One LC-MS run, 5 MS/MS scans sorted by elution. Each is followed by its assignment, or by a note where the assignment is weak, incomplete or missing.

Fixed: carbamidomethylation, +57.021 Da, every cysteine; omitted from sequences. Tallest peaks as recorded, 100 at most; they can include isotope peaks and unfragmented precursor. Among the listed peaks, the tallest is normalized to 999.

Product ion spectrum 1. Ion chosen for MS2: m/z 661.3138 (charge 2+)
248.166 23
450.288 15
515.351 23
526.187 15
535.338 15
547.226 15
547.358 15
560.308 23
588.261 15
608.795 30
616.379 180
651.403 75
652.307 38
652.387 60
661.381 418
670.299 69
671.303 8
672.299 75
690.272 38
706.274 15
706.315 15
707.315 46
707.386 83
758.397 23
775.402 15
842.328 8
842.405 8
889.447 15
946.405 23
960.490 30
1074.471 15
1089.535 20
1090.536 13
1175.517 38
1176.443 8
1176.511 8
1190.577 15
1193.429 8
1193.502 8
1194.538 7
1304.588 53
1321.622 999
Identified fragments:
- 248.166: y2
- 547.226: b5
- 588.261: b10²⁺
- 652.307: parent-H2O²⁺
- 758.397: y6-NH3
- 775.402: y6
- 889.447: y7
- 946.405: b8
- 960.490: y8
- 1074.471: b9
- 1089.535: y9
- 1090.536: y9 iso1
- 1175.517: b10
- 1176.511: b10 iso1
- 1190.577: y10
- 1321.622: parent
Putative IDs:
1) MTEANNREQTK (confidence 90%)

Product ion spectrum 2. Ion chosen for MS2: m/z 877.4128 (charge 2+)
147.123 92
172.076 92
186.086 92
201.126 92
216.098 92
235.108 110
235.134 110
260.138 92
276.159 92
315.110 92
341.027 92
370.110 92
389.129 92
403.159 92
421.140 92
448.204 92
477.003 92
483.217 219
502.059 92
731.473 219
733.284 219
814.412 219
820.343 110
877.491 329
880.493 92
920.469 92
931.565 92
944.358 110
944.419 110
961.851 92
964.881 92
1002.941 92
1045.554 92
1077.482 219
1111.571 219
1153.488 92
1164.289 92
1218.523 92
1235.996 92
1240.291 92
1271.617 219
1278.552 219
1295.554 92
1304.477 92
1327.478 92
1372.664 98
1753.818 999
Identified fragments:
- 483.217: b5
- 814.412: y7
- 1077.482: b10
- 1111.571: y10
- 1271.617: y11
- 1278.552: b12
- 1372.664: y12
- 1753.818: parent
Putative IDs:
1) (-17.03)-QVGNTCPTVHSNSELK (confidence 90%)

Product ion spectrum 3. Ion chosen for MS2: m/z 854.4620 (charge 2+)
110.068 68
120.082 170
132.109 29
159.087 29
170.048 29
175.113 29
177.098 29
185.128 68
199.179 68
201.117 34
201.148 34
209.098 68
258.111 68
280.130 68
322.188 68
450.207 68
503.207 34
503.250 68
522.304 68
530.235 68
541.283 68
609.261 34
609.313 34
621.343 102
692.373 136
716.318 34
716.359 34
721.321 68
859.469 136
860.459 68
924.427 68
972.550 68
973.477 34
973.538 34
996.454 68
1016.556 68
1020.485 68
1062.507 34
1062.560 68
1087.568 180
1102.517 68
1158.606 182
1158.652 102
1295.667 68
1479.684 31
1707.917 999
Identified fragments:
- 110.068: immonium H
- 159.087: immonium W
- 175.113: y1
- 621.343: b6
- 692.373: b7
- 973.538: b9-H2O
- 1016.556: y9
- 1062.560: b10
- 1087.568: y10
- 1158.606: y11
- 1295.667: y12
Putative IDs:
1) ADLLHAAWLASEAAIR (confidence 90%)

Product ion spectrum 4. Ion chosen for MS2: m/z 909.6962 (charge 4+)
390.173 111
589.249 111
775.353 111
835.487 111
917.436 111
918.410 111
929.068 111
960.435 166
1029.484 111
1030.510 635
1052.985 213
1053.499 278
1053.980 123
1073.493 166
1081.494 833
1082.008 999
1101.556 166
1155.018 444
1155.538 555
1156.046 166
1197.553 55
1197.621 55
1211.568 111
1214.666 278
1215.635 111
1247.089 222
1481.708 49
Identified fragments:
- 589.249: b6
- 835.487: y6
- 917.436: b9
- 960.435: y15²⁺
- 1030.510: b10
- 1052.985: y17²⁺
- 1081.494: y18²⁺
- 1155.018: y19²⁺
- 1197.621: b12-NH3
- 1211.568: y20²⁺
- 1247.089: y21²⁺
Putative IDs:
1) SNTSAQKAEIIALFGGQGNTDEYFEELRDLYR (confidence 90%)

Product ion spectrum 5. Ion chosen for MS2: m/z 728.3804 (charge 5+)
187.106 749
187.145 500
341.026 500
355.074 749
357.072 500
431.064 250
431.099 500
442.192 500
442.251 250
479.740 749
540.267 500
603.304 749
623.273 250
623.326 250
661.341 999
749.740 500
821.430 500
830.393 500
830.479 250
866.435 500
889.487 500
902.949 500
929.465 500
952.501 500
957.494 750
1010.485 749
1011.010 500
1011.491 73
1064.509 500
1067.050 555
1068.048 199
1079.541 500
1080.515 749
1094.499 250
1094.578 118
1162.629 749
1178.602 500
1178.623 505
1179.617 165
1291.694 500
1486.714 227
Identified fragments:
- 187.106: a2
- 540.267: b9²⁺
- 821.430: y14-NH3²⁺
- 957.494: y8
- 1010.485: y17²⁺
- 1067.050: y18²⁺
- 1079.541: b9
- 1178.602: b10
- 1291.694: b11
Putative IDs:
1) DVMQNHILQVLTLLTMERPVSFDPEAIRDEK (confidence 60%)

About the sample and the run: The sample: organism: Schwanniomyces etchellsii; strain: CECT 11406; material: yeast cells. Proteins were cut into peptides with trypsin. Source instrument: TripleTOF 6600+.